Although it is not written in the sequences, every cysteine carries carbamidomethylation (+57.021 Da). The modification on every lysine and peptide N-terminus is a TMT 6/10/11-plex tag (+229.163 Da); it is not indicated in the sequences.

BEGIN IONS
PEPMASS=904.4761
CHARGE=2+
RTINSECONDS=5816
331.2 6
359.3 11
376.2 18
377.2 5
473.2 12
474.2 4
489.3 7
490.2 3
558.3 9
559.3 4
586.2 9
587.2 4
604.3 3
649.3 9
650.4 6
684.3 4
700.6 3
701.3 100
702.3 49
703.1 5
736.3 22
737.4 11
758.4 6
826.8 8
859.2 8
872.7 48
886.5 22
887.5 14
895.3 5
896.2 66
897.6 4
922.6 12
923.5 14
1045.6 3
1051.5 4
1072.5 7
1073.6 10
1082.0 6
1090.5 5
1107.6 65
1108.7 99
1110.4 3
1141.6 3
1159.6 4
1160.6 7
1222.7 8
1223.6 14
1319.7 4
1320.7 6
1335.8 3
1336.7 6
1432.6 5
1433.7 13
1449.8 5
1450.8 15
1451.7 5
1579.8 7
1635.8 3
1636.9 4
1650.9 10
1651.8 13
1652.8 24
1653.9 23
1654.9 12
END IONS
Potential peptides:
  ENLDGQWSCLK - 99%
Mods: only the fixed ones
Elemental formula: C73[13C]8H128N18[15N]2O24S
Monoisotopic mass: 1806.9340 Da
Share of listed intensity explained: 48%
Protein match: Protein transport protein SEC13 (PAPYR_3823, A0ABQ8ULM1)
Residues: 351-361
Taxon: Paratrimastix pyriformis
Assigned peaks: 376.2 -> y1, 489.3 -> y2, 649.3 -> y3, 736.3 -> y4, 922.6 -> y5, 1107.6 -> y7, 1222.7 -> y8, 1335.8 -> y9, 1449.8 -> y10, 473.2 -> b2, 586.2 -> b3, 701.3 -> b4, 758.4 -> b5, 886.5 -> b6, 1072.5 -> b7, 1159.6 -> b8, 1090.5 -> y7-17, 684.3 -> b4-17, 1141.6 -> b8-18, 331.2 -> a1, 558.3 -> a3, 359.3 -> b1 or y1-17, 895.3 -> precursor-18^2+, 377.2 -> y1 M+1, 474.2 -> b2 M+1, 587.2 -> b3 M+1, 702.3 -> b4 M+1, 737.4 -> y4 M+1, 887.5 -> b6 M+1

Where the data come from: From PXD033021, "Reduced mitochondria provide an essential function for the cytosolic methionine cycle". Material from Paratrimastix pyriformis was analysed. Sample details: material: cells; tmt channels: differential centrifugation subcellular fractions (LOPIT). Digestion was done with trypsin. Spectra were recorded on Orbitrap Fusion using CID fragmentation. Fragment tolerance: 0.5 m/z.